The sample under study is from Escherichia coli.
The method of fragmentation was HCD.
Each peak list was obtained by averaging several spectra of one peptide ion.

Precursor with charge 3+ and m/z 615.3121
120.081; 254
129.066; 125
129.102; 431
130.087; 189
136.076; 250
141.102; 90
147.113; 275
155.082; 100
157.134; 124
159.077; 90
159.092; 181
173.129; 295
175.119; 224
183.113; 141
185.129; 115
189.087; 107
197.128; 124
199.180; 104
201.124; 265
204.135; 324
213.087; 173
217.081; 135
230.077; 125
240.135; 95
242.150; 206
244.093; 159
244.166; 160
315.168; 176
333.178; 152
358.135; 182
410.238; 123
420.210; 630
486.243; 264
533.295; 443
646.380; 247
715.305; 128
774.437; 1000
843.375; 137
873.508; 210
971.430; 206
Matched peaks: y1 = 147.11 | y2 = 204.14 | y3 = 333.18 | y4 = 420.21 | y5 = 533.30 | y6 = 646.38 | y8 = 774.44 | y9 = 873.51 | b2 = 201.12 | b5 = 486.24 | b8 = 715.31 | b9 = 843.38 | b10 = 971.43 | y1-H2O = 129.10 | y1-NH3 = 130.09 | y3-H2O = 315.17 | b2-H2O = 183.11 | b3-H2O = 240.14 | a2 = 173.13 | int GA = 129.07 | int GP = 155.08 | int AL-CO = 157.13 | int AL = 185.13 | int SE-CO = 189.09 | int SE = 217.08 | int GGD = 230.08 | int GAL = 242.15 | int DQ = 244.09 | int GGDQ = 358.14
Possible identities:
1. LSGPMGGDQQVGALISEGK - 99%
Elemental formula: C77H130N22O28S | Matched intensity: 80% | Bond coverage: 12 of 18 | Protein's organism: Escherichia coli